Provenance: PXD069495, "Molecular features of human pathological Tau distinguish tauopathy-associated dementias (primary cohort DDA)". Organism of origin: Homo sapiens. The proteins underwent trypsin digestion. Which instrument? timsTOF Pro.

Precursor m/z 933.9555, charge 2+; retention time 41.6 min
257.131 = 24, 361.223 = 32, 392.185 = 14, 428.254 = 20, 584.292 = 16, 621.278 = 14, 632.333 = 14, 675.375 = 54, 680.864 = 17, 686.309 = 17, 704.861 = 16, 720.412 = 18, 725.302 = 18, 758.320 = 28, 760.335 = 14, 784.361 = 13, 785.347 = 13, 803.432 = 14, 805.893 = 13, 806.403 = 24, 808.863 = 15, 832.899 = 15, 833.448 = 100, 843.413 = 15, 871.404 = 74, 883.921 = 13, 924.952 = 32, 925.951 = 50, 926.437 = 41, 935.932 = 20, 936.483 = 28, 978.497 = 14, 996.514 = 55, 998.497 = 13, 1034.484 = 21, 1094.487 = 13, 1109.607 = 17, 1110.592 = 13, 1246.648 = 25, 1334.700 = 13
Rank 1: AGQYNSHLYGTSVQSVR
ID confidence: 90%
Modifications: none | Calculated monoisotopic mass: 1865.9020 Da | Explained intensity: 49% | Bonds covered: 7 of 16 | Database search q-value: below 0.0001 | Protein's organism: Homo sapiens | Order taken from the database: A1-Q3, Y4-S6, G10-T11, S12-Q14, S15-R17
Assignments: 833.448 is y8, 871.404 is b8, 996.514 is y9, 675.375 is y6, 361.223 is y3, 924.952 is precursor-H2O++, 758.320 is b7, 1246.648 is y11, 1034.484 is b9, 1109.607 is y10, 843.413 is a8, 978.497 is y9-H2O, 805.893 is y14++